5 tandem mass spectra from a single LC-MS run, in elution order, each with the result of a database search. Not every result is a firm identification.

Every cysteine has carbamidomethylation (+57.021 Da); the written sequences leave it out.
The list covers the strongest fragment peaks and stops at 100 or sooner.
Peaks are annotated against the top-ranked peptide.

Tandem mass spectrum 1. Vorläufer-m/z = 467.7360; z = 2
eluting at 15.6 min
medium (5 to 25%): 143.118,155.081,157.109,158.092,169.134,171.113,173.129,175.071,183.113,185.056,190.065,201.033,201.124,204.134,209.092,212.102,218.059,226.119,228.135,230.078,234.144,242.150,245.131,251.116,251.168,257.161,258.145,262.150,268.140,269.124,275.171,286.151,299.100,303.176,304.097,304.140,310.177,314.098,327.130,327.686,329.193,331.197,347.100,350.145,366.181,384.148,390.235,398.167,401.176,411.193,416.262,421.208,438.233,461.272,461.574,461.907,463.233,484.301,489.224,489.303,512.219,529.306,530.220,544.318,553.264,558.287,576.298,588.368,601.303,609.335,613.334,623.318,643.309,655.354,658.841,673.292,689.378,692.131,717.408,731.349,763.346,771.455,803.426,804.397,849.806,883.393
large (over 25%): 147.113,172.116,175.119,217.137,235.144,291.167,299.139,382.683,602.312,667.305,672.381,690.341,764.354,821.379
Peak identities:
mz,ion
147.113,y1
204.134,y2
291.167,y3
390.235,y4
489.303,y5
588.368,y6
717.408,y7
218.059,b2
347.100,b3
190.065,a2
Candidate peptides: {"GCEVVVSGK": "90%"}
Likely also present: LGPNDQYK (2+, m/z 467.74): b2 171.113, y2 310.177, y3 438.233, y4 553.264, y5 667.305, y6 764.354, y7 821.379

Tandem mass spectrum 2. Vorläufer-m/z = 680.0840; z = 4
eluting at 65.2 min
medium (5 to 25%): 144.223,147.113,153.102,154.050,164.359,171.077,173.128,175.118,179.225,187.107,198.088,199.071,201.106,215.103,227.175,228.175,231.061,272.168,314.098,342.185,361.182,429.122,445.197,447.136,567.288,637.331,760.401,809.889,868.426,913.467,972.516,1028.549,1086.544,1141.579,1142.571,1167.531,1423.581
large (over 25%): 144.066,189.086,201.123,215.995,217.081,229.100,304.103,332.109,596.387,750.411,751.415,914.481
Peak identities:
mz,ion
147.113,y1
809.889,y14++
972.516,y17++
1086.544,y19++
217.081,b2
332.109,b3
447.136,b4
187.107,y2-NH3
913.467,y8-H2O
1141.579,y10-H2O
1142.571,y10-NH3
199.071,b2-H2O
314.098,b3-H2O
429.122,b4-H2O
189.086,a2
342.185,internal PMI
Candidate peptides: {"DTDDVPMILVGNKCDLEDERVVGK": "90%"}
Protein's organism: Bos taurus

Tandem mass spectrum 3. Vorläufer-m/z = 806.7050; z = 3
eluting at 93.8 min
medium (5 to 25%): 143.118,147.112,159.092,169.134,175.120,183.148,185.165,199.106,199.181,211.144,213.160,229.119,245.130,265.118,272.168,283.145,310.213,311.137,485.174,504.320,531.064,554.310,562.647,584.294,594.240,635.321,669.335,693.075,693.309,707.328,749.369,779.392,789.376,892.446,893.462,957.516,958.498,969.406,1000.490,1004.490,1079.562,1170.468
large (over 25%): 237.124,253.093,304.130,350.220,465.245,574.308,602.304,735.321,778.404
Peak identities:
mz,ion
147.112,y1
304.130,y5++
969.406,y8
1170.468,y10
265.118,b2
1004.490,b9
237.124,a2
Candidate peptides: {"TYDTDVPLVLMNSFNTDEDTK": "90%"}
Protein's organism: Bos taurus

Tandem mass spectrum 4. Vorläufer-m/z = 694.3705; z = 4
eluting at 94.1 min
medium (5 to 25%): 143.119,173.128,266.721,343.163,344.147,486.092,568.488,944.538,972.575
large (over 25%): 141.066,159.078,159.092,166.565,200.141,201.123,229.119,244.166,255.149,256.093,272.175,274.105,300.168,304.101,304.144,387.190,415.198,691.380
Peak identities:
mz,ion
244.166,y2
944.538,y8
159.078,b2
274.105,b3
387.190,b4
141.066,b2-H2O
256.093,b3-H2O
343.163,internal GVDA
415.198,internal DLW
159.092,imm. W
Candidate peptides: {"GTDLWLGVDALGLNIYEKDDKLTPK": "60%", "something unlisted": "40%"}

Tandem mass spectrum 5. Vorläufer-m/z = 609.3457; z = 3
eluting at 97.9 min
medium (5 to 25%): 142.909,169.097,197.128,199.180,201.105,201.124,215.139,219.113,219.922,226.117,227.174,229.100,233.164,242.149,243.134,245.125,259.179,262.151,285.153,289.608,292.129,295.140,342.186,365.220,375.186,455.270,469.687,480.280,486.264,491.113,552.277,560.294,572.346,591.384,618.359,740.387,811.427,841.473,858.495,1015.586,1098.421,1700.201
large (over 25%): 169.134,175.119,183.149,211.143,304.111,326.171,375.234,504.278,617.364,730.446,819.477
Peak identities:
mz,ion
365.220,y3
591.384,y5
819.477,y7
242.149,b3
740.387,b8
811.427,b9
201.124,y2-NH3
552.277,b6-H2O
Candidate peptides: {"AGLQEAGLAPVPMIIFAK": "90%"}
Protein's organism: Bos taurus

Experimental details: Biological source: Bos taurus. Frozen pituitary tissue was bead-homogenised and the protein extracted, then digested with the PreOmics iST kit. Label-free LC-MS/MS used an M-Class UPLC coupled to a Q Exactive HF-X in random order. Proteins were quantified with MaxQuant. Sample details: material: anterior pituitary; time: 21 weeks of age. The digest was prepared with trypsin. The peptide ions were fragmented by HCD.